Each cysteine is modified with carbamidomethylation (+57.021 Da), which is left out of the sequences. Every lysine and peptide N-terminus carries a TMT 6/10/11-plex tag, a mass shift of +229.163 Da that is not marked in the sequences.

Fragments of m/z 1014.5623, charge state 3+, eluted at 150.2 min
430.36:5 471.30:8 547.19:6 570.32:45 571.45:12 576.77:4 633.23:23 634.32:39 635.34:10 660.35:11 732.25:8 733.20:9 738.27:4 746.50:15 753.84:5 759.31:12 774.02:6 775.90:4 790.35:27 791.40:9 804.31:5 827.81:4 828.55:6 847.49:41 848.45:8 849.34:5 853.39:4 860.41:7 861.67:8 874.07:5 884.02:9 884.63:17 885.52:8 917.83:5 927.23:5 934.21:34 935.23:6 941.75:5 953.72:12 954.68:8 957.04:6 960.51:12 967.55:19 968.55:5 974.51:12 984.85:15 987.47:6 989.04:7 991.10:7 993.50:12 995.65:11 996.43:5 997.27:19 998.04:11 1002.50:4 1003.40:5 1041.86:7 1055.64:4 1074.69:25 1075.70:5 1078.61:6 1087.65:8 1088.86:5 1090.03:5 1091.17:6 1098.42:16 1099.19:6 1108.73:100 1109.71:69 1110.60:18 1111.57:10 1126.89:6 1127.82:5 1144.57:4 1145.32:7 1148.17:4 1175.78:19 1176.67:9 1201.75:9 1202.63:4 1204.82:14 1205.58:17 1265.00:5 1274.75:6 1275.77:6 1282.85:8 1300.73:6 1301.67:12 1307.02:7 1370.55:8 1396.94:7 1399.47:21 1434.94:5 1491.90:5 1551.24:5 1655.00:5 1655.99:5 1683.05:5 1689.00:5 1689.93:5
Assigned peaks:
  430.36 y4
  634.32 y6
  733.20 y7
  790.35 y8
  847.49 y9
  960.51 y10
  1074.69 y12
  1175.78 y13
  1274.75 y14
  775.90 y16^2
  471.30 b3
  570.32 b4
  853.39 b7
  995.65 b9
  1108.73 b10
  1205.58 b11
  1491.90 b15
  746.50 b15^2
  1655.00 b16
  884.63 b17^2
  934.21 b18^2
  984.85 b19^2
  1098.42 b22^2
  1204.82 b25^2
  967.55 y21^2 or a9
  571.45 b4+i
  635.34 y6+i
  791.40 y8+i
  848.45 y9+i
  1075.70 y12+i
  1109.71 b10+i
  1176.67 y13+i
  1275.77 y14+i
  1655.99 b16+i
Interpretation: AVAVPADAALPTGGAYLVTGGLGGVGM[Oxidation]AIAR
How sure: 0.99
Could also be: none
Error: +2.2 ppm
Share of listed intensity explained: 57%
Organism: Paratrimastix pyriformis
Residues the ladder does not order: A1-A3, P5-D7, T12-A15, G26-M27, A28-R31

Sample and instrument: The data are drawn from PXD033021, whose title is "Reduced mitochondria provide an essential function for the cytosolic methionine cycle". Origin (species): Paratrimastix pyriformis. Sample details: material: cells; tmt channels: differential centrifugation subcellular fractions (LOPIT). The proteins were cleaved with trypsin. The peptide ions were fragmented by CID; the mass spectrometer was Orbitrap Fusion. Low-resolution MS/MS; allow 0.5 m/z on fragment masses.